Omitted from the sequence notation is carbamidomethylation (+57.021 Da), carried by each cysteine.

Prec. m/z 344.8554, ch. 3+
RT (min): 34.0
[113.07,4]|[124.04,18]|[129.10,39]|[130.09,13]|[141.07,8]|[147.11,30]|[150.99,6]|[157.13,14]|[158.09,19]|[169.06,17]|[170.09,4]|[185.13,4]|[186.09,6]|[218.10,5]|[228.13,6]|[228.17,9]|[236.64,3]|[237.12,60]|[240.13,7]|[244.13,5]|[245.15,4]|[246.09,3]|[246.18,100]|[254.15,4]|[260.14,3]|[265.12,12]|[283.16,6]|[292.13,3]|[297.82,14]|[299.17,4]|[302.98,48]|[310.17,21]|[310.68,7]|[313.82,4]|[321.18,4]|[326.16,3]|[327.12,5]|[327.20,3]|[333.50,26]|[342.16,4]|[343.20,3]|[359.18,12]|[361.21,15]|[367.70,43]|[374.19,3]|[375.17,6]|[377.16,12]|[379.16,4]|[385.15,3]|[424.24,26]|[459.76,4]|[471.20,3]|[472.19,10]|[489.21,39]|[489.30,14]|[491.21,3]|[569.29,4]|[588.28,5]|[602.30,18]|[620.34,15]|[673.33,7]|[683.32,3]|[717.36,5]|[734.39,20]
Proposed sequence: NAINMKDVK
Confidence: almost certain, 99%
Not ruled out: none close
Mods: none
Precursor error: +1.0 ppm
Matched intensity: 60%
Backbone bonds with an ion: 8 of 8
Organism: Homo sapiens
Residues whose order the peaks leave open: none
Annotated peaks:
- y1-H2O, 129.10
- y1-NH3, 130.09
- y1, 147.11
- AI-CO internal, 157.13
- a2, 158.09
- b2-NH3, 169.06
- AI internal, 185.13
- b2, 186.09
- NM-CO internal, 218.10
- IN internal, 228.13
- y2-H2O, 228.17
- y4-NH3^2, 236.64
- KD internal, 244.13
- y4^2, 245.15
- NM internal, 246.09
- y2, 246.18
- MK internal, 260.14
- y7^3, 283.16
- b3, 299.17
- y5^2, 310.68
- y3-H2O, 343.20
- y6-NH3^2, 359.18
- y3, 361.21
- y6^2, 367.70
- NMK internal, 374.19
- MKD internal, 375.17
- y7^2, 424.24
- y8^2, 459.76
- NMKD internal, 489.21
- y4, 489.30
- y5, 620.34
- y6-NH3, 717.36
- y6, 734.39

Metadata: In terms of species, the sample is from Homo sapiens. Protein digestion was performed with trypsin. The fragments were produced by HCD.